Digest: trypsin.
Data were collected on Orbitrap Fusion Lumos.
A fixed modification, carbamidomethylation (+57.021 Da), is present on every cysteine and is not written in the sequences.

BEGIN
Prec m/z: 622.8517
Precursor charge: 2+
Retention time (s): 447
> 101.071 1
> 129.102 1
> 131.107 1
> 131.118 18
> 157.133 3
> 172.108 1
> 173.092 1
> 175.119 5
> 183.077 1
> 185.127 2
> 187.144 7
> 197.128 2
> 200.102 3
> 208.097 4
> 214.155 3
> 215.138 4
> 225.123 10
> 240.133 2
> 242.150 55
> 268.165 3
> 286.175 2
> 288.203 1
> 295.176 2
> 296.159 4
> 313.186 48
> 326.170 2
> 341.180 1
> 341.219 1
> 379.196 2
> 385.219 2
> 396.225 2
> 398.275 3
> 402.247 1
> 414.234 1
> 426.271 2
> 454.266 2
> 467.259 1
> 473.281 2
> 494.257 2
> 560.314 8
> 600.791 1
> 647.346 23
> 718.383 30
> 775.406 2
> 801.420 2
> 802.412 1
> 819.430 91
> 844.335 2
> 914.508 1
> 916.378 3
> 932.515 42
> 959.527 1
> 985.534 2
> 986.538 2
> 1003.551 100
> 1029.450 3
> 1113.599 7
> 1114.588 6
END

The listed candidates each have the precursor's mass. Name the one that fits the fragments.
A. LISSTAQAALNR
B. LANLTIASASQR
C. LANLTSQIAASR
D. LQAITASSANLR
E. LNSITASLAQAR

The answer is D.

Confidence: 99%
Peak assignments: y1 = 175.119, y2 = 288.203, y3 = 402.247, y4 = 473.281, y5 = 560.314, y6 = 647.346, y7 = 718.383, y8 = 819.430, y9 = 932.515, y10 = 1003.551, b2 = 242.150, b3 = 313.186, b4 = 426.271, y3-NH3 = 385.219, y8-H2O = 801.420, y8-NH3 = 802.412, y9-H2O = 914.508, y10-H2O = 985.534, y11-H2O = 1113.599, y11-NH3 = 1114.588, b2-NH3 = 225.123, b3-H2O = 295.176, b3-NH3 = 296.159, a2 = 214.155, a4 = 398.275, int AI-CO = 157.133, int QA-CO = 172.108, int TA = 173.092, int AI = 185.127, int IT-CO = 187.144, int IT-H2O = 197.128, int QA = 200.102, int IT = 215.138, int AIT-H2O = 268.165, int AIT = 286.175, int QAIT = 414.234, imm. Q = 101.071, y10-H2O 13C = 986.538